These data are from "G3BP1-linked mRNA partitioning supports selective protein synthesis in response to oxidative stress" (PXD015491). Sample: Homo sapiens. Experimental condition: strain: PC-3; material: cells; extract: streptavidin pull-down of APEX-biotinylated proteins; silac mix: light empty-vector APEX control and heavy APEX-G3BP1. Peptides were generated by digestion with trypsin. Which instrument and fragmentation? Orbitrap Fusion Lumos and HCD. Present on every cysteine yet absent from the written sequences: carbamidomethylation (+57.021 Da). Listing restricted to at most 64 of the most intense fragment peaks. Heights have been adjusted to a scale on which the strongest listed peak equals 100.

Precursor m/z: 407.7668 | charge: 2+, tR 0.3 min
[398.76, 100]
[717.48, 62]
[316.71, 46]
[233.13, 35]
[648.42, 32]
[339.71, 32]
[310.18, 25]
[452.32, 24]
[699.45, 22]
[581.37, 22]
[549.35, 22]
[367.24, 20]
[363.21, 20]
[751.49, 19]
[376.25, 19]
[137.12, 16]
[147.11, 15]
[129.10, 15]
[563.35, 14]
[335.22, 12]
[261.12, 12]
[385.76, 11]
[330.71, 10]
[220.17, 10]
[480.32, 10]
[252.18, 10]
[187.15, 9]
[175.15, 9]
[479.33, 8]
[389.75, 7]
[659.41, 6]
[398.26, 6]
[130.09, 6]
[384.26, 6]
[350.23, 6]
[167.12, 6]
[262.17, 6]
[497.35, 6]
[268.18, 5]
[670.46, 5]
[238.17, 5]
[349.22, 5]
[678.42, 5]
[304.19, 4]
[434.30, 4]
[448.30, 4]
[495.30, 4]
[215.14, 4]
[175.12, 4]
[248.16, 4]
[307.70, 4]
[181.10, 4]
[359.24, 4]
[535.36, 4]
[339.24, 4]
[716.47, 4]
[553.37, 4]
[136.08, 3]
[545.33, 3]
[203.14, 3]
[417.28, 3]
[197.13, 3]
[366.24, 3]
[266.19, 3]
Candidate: no confident match